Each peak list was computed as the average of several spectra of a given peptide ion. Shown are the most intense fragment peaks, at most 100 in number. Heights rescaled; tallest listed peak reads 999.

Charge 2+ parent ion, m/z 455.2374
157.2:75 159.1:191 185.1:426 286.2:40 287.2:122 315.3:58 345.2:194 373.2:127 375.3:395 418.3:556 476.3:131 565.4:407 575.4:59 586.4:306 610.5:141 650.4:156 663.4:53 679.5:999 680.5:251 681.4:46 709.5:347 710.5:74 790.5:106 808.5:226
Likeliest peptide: TENFLTGK
Reliability: 99%
Other possibilities: none
Theoretical neutral mass: 908.4603 Da | Bonds covered: 4 of 7
Identified fragments: 679.5 (y6) | 418.3 (y4) | 565.4 (y5) | 680.5 (y6 isotope) | 808.5 (y7) | 345.2 (b3) | 287.2 (y3-H2O) | 790.5 (y7-H2O)

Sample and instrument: Organism: Zea mays. Note that fragmentation was by HCD. Fragment tolerance: 0.5 m/z.